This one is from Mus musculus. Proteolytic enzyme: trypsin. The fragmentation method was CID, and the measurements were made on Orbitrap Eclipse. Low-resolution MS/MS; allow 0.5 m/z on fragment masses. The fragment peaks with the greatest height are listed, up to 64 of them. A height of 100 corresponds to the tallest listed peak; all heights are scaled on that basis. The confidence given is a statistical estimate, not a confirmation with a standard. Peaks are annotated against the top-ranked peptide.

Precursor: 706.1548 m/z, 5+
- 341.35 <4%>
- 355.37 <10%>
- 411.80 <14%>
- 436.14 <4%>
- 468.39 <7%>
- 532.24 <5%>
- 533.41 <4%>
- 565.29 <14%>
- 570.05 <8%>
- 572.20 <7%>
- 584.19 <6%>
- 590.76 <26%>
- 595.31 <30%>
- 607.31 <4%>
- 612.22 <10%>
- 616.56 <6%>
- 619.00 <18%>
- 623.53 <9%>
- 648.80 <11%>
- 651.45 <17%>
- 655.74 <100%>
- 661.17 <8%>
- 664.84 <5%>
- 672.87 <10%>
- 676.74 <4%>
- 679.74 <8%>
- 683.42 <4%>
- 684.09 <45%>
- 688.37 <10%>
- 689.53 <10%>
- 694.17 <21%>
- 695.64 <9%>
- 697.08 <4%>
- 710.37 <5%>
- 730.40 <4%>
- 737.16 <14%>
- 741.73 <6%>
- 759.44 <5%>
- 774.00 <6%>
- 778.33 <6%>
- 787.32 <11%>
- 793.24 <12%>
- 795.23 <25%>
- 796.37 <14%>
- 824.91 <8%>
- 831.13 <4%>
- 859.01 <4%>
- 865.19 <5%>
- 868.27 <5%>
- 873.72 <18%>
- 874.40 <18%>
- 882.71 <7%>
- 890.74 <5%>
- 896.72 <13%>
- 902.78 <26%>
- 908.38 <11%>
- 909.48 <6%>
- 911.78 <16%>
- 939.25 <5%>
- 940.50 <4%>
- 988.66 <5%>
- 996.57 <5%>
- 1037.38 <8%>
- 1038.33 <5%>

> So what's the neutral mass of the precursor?
Take the m/z, subtract 1.00728, multiply what remains by 5, and you get 3525.738 Da.

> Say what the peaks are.
y3+ +NFR: 436.14
y4+ +E: 565.29
y5+ +E: 694.17
y6+ +T: 795.23
y7+ +L: 908.38
y8+ +E: 1037.38
y17+++: 688.37
b3+ +(+229.16)-DLN: 572.20
b4++ +H: 355.37
b5++ +L: 411.80
b16++: 996.57
b19+++ +HFT: 793.24
y6+ iso1: 796.37
y7+ iso1: 909.48
y8+ iso1: 1038.33

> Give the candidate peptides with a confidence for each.
(+229.16)-DLNHLLQQESGNRGAEHFTIELTEENFR
Confidence: near certain
Alternative assignments: none close

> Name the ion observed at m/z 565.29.
Assignment for m/z 565.29: y4+, i.e. the last 4 residues (ENFR), charge 1+.

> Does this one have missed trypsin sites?
Yes: after R13 (1 in all).